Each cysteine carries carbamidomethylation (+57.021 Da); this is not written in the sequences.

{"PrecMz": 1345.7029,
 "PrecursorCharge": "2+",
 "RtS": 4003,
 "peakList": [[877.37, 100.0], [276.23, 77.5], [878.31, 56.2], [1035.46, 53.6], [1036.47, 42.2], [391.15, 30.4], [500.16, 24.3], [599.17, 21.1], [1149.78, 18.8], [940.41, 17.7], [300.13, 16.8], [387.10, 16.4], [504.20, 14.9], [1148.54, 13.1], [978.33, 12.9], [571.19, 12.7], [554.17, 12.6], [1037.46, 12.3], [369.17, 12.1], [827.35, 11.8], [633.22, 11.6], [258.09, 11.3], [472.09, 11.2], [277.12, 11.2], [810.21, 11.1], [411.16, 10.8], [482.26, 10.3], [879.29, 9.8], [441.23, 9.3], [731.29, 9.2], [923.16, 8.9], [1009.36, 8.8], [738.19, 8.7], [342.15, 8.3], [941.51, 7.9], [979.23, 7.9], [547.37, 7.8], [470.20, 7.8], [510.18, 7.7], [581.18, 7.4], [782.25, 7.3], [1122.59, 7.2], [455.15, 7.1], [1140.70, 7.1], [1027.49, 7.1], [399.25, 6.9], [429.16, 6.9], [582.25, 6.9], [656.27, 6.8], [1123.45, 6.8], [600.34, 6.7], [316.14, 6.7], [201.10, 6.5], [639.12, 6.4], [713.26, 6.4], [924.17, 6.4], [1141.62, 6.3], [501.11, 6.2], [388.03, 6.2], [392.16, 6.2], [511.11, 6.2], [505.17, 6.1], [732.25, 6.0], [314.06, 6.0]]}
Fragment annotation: y2+ (276.23), y3+ (391.15), y4+ (504.20), y5+ (633.22), y7+ (877.37), y8+ (978.33), y9+ (1035.46), y10+ (1148.54), b2+ (201.10), b3+ (258.09), b4+ (387.10), b5+ (500.16), b6+ (599.17), b7+ (656.27), b8+ (713.26), b9+ (827.35), b10+ (940.41), b11+ (1027.49), b4-H2O+ (369.17), b5-H2O+ (482.26), b6-H2O+ (581.18), b9-NH3+ (810.21), b11-H2O+ (1009.36), b12-H2O+ (1122.59), a5+ (472.09), a6+ (571.19), b4+ 13C (388.03), y3+ 13C (392.16), b5+ 13C (501.11), y4+ 13C (505.17), b6+ 13C (600.34), y7+ 13C (878.31), b10+ 13C (941.51), y8+ 13C (979.23), y9+ 13C (1036.47)
Call: AEGELVGGNLSLLTSTLGTPFEIDTR (secure)
Modified residues: none; Mass error: +3.8 ppm; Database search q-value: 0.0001; Protein: Probable murein peptide carboxypeptidase (ykfA, O34851); Organism: Bacillus subtilis; Precursor neutral mass: 2689.391 Da; Residues whose order the peaks leave open: A1-E2, L12-T16, P20-F21, T25-R26

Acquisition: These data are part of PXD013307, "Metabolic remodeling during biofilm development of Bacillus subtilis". Species: Bacillus subtilis subsp. subtilis NCIB 3610 = ATCC 6051 = DSM 10. Conditions of this sample: strain: NCIB 3610; material: pellicle biofilm cells; time: 32 h. The protease used was trypsin. Spectra were acquired by HCD fragmentation. Fragment masses are of low resolution, good to about 0.5 m/z.